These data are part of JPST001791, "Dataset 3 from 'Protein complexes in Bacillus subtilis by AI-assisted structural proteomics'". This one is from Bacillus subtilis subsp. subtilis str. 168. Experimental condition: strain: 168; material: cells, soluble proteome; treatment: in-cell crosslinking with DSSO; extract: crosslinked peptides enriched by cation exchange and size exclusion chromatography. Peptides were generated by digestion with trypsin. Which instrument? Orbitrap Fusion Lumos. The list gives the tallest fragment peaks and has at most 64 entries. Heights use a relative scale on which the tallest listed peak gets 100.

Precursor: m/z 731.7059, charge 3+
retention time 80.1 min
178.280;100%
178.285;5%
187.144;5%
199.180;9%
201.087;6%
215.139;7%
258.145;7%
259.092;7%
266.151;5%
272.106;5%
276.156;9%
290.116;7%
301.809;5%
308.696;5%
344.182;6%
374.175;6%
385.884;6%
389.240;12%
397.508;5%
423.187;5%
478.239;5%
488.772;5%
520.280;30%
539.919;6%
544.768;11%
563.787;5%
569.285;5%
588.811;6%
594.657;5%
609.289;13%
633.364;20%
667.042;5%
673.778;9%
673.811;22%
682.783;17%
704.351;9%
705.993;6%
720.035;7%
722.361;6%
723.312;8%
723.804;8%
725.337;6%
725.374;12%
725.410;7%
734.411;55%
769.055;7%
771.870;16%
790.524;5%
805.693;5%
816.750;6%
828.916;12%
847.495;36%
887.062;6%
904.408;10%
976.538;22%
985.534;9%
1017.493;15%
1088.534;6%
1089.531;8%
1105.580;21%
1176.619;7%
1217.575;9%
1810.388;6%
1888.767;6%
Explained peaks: internal-LT-CO = 187.144; internal-AE = 201.087; internal-LT = 215.139; y2-H2O = 258.145; internal-EE = 259.092; b3-H2O = 272.106; y2 = 276.156; b3 = 290.116; internal-ELT = 344.182; internal-MLE = 374.175; y3 = 389.240; y8^2 = 488.772; y4 = 520.280; b10^2 = 544.768; y10^2 = 588.811; b11^2 = 609.289; y5 = 633.364; b12^2 = 673.811; y6 = 734.411; b14-H2O^2 = 771.870; y7 = 847.495; b8 = 904.408; y8 = 976.538; b9 = 1017.493; b10 = 1088.534; b10 isotope = 1089.531; y9 = 1105.580; y10 = 1176.619; b11 = 1217.575
Peptide: ASMLEKDELAEELTIMLEK (99%)
Formula: C94H161N21O34S2 | Calculated mass: 2192.0956 Da | Error: +0.1 ppm | Share of listed intensity explained: 54% | Cleavages seen: 11 of 18 | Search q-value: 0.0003 | Taxon: Bacillus subtilis | Observed mass: 2192.096 Da